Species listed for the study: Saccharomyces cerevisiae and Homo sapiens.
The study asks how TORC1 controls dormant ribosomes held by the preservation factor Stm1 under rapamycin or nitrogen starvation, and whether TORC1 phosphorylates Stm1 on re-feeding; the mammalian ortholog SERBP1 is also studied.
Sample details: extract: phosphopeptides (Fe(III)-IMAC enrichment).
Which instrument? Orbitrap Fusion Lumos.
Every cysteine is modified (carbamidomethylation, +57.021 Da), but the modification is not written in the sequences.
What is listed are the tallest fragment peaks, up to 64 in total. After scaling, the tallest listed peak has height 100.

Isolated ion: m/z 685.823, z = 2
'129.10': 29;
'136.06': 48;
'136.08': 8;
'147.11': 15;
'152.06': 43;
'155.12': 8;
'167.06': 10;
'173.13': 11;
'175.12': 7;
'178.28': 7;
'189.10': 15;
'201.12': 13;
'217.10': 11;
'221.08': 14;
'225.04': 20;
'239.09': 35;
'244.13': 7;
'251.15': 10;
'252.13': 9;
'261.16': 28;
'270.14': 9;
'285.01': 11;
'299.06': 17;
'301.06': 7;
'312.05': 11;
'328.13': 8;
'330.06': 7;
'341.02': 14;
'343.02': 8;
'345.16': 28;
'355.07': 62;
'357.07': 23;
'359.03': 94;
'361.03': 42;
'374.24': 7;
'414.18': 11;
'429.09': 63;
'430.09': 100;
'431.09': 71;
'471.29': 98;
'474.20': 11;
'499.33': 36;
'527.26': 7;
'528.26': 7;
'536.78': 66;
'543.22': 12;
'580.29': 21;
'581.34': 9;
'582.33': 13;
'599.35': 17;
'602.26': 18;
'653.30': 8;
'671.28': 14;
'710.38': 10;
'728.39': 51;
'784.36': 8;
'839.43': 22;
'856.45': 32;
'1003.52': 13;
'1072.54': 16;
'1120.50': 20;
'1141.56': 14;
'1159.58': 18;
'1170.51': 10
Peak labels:
y1-H2O: 129.10
y1: 147.11
a2: 173.13
b2: 201.12
y2-NH3: 244.13
y2: 261.16
b3-H3PO4: 270.14
y3: 374.24
y4: 471.29
y9-H3PO4 2+: 536.78
y10-H3PO4 2+: 580.29
y5-NH3: 582.33
y5: 599.35
y6-H2O: 710.38
y6: 728.39
y7-NH3: 839.43
y7: 856.45
y8: 1003.52
y9-H3PO4: 1072.54
y10-H3PO4: 1159.58
y9: 1170.51
Putative peptide: ISS(ph)FQEQPLNK
How sure: 99%
Alternative assignments: none close
Mods: phosphorylation on S3; Formula: C57H92N15O22P; Intensity explained: 34%